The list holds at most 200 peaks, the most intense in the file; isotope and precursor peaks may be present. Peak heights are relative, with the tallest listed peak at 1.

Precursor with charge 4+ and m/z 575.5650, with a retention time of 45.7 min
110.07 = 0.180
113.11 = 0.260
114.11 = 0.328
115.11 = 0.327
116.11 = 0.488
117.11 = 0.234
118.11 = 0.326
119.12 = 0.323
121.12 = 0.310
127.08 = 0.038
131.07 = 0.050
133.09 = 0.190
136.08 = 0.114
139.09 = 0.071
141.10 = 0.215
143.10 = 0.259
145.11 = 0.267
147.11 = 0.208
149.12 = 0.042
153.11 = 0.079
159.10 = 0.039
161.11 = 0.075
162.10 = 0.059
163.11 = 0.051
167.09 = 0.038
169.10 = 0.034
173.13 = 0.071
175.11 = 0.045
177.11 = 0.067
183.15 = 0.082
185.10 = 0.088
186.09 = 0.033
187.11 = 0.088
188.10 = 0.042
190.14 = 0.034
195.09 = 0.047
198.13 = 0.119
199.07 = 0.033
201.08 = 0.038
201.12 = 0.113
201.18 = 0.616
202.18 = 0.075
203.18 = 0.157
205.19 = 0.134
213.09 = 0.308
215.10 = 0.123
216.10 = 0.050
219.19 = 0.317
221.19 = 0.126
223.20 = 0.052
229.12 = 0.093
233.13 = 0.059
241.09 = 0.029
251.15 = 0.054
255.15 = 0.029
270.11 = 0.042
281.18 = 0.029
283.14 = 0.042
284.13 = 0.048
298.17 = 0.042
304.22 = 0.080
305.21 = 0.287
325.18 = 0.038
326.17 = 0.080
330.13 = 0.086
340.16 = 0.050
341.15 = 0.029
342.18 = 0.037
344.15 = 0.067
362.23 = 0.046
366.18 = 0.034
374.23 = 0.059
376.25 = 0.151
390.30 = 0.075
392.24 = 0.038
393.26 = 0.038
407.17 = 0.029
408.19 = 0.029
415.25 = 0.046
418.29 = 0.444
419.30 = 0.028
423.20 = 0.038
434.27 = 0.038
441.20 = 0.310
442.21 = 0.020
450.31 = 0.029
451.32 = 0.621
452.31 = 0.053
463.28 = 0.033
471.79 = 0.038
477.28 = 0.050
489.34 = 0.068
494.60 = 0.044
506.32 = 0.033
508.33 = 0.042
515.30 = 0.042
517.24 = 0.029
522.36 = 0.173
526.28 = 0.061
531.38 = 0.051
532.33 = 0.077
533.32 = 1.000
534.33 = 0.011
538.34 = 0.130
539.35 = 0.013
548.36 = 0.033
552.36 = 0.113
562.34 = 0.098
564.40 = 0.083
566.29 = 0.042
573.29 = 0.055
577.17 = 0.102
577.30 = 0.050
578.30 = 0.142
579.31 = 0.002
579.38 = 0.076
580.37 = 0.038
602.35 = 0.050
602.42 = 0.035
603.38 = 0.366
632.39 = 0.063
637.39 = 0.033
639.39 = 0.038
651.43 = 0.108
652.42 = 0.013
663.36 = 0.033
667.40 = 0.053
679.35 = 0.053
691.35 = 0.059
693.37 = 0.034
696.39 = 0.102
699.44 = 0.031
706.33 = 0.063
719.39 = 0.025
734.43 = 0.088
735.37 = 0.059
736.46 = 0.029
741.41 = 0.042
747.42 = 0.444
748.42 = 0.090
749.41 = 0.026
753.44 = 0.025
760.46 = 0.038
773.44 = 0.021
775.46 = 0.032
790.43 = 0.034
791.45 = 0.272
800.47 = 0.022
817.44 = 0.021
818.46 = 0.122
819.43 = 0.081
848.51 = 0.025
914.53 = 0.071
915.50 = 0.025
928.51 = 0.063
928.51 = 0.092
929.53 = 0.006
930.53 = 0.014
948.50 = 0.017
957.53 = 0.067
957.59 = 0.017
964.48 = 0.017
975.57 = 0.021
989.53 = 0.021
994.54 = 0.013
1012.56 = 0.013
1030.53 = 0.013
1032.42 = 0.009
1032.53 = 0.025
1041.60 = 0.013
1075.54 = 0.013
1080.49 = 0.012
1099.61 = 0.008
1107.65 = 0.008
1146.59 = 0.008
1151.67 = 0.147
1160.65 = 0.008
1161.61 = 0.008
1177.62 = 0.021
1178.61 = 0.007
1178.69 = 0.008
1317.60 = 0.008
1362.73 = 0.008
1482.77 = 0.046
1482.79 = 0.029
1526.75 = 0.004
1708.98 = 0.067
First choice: [+304.2054]-IDVDAPDIDIHGPDAK[+304.2054]
ID confidence: 99%
Modifications: an iTRAQ 8-plex tag on the N-terminus and an iTRAQ 8-plex tag on K16
Error: -0.3 ppm
Explained intensity: 43%
Neutral mass: 2298.231 Da
Matched peaks:
| m/z | ion |
|---|---|
| 110.07 | imm. H |
| 113.11 | reporter ion |
| 114.11 | reporter ion |
| 115.11 | reporter ion |
| 116.11 | reporter ion |
| 117.11 | reporter ion |
| 118.11 | reporter ion |
| 119.12 | reporter ion |
| 121.12 | reporter ion |
| 270.11 | int(GPD) |
| 305.21 | cleaved tag |
| 330.13 | int(DVD) |
| 366.18 | int(DIH) |
| 390.30 | a1 |
| 418.29 | b1 |
| 419.30 | b1 isotope |
| 441.20 | int(PDID) |
| 442.21 | int(PDID) isotope |
| 451.32 | y1 |
| 494.60 | y11^3+ |
| 515.30 | b2-H2O |
| 522.36 | y2 |
| 533.32 | b2 |
| 534.33 | b2 isotope |
| 632.39 | b3 |
| 637.39 | y3 |
| 734.43 | y4 |
| 741.41 | y11^2+ |
| 747.42 | b4 |
| 748.42 | b4 isotope |
| 773.44 | y5-H2O |
| 791.45 | y5 |
| 818.46 | b5 |
| 915.50 | b6 |
| 928.51 | y6 |
| 1030.53 | b7 |
| 1041.60 | y7 |

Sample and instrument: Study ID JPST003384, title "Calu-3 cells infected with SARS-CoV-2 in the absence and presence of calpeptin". Organism of origin: Homo sapiens. Recorded for this sample: strain: Calu-3; material: cells. Digestion protease: trypsin. Mass spectrometer: TripleTOF 5600.